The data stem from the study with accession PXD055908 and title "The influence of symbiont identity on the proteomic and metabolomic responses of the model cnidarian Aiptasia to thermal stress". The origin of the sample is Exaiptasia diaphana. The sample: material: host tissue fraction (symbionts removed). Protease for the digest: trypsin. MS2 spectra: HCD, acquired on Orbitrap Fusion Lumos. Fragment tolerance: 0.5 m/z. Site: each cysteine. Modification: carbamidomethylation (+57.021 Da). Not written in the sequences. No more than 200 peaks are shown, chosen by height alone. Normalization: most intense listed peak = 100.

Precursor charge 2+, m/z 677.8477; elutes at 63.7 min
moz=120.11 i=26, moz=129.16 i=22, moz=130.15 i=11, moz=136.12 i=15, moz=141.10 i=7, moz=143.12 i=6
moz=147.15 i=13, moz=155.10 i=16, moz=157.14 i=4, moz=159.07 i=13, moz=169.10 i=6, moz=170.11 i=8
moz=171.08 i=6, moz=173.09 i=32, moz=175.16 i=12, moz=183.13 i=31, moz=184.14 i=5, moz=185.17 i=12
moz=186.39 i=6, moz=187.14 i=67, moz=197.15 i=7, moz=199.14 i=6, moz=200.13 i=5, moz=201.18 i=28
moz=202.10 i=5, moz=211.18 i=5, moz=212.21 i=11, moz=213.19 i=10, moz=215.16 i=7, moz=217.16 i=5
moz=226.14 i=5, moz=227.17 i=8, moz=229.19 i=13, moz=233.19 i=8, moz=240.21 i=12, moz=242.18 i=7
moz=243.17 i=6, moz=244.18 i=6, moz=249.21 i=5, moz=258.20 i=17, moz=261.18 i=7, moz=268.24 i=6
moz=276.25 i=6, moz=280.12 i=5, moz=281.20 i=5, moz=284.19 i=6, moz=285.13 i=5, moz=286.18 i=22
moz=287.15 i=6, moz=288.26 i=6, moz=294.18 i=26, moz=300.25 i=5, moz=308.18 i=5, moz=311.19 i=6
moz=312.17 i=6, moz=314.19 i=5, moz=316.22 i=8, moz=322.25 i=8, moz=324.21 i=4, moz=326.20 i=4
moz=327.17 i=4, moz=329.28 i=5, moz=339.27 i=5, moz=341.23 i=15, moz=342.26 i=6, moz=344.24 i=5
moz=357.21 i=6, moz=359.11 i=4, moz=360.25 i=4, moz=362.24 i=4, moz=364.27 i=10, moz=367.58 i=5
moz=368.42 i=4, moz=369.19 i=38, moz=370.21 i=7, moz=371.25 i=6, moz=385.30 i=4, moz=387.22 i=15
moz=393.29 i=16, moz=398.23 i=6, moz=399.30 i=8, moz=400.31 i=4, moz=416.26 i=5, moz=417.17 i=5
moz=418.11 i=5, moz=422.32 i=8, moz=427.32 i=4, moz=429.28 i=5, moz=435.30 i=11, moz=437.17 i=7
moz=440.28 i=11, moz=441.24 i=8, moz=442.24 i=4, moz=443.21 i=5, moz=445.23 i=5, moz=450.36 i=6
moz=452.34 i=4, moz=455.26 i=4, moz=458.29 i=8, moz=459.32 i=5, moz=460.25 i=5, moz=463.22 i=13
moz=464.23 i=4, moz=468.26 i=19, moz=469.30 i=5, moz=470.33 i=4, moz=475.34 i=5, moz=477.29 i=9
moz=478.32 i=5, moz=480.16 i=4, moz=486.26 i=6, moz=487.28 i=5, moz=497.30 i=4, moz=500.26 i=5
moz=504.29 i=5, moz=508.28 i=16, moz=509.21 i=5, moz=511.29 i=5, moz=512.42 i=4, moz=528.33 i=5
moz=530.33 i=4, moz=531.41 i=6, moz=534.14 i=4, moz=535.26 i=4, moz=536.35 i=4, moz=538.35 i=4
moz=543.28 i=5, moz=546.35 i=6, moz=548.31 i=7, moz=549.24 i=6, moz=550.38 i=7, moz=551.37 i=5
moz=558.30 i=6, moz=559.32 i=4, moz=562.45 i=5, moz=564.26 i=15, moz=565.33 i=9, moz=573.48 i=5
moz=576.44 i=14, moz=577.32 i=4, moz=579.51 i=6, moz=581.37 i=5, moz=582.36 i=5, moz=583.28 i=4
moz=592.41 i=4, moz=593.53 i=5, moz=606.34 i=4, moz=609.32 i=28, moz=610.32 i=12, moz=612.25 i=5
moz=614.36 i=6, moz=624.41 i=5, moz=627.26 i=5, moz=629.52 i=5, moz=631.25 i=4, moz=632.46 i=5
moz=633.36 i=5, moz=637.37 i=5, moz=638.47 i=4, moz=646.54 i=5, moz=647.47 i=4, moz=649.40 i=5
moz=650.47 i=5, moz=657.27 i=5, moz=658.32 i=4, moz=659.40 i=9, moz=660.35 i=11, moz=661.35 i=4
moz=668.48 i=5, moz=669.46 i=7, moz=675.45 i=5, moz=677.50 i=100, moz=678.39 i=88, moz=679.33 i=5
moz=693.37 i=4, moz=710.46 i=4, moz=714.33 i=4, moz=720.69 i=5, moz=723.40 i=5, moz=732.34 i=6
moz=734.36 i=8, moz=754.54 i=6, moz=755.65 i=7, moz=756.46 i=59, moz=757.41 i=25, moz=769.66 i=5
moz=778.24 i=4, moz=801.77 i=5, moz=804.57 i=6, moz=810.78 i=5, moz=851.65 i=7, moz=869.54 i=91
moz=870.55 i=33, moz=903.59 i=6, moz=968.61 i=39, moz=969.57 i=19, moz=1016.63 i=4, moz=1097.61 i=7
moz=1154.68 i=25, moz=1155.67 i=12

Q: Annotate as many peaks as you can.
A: 147.15: y1; 294.18: y2; 393.29: y3; 508.28: y4; 609.32: y5; 756.46: y6; 869.54: y7; 435.30: y7++; 968.61: y8; 1097.61: y9; 1154.68: y10; 201.18: b2; 258.20: b3; 387.22: b4; 486.26: b5; 129.16: y1-H2O; 276.25: y2-H2O; 183.13: b2-H2O; 240.21: b3-H2O; 369.19: b4-H2O; 468.26: b5-H2O; 581.37: b6-H2O; 173.09: a2; 458.29: a5; 120.11: immonium F; 370.21: b4-H2O isotope; 469.30: b5-H2O isotope; 509.21: y4 isotope; 610.32: y5 isotope; 757.41: y6 isotope; 870.55: y7 isotope; 969.57: y8 isotope; 1155.67: y10 isotope

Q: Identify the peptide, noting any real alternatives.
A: EAGEVLFTDVFK (almost certain, 99%)

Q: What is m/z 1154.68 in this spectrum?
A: m/z 1154.68 is labelled y10, which refers to the last 10 residues (GEVLFTDVFK), charge 1+.